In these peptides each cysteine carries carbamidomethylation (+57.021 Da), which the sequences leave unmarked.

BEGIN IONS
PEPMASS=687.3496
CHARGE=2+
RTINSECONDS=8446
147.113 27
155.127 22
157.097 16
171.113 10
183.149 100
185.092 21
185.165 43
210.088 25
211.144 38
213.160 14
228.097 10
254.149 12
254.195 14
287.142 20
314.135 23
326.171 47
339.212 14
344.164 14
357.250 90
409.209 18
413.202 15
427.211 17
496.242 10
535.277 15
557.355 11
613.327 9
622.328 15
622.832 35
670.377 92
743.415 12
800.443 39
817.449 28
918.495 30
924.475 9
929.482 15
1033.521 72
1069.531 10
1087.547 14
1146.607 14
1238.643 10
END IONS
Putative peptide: [Carbamyl]-SPIDTFPTDPIK
Assignment confidence: very high, 99%
Precursor mass error: -2.0 ppm
Matched intensity: 46%
Fragment assignments:
* 670.377 = y6
* 357.250 = y3
* 1033.521 = y9
* 326.171 = PID internal
* 918.495 = y8
* 817.449 = y7
* 147.113 = y1
* 210.088 = b2-H2O
* 314.135 = PTD internal
* 622.328 = y11 2+
* 1146.607 = y10
* 228.097 = b2
* 613.327 = y11-H2O 2+

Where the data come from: The analysed material came from Homo sapiens. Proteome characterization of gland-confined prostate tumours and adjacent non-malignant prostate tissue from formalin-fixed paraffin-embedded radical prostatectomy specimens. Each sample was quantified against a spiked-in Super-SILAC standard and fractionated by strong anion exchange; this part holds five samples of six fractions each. Sample details: material: prostate tissue, formalin-fixed paraffin-embedded; method: Super-SILAC spike-in standard, SAX fractionation, Q Exactive; extract: whole cell protein extract, FASP digest. Proteins were cut into peptides with trypsin. For these spectra the fragmentation method was HCD.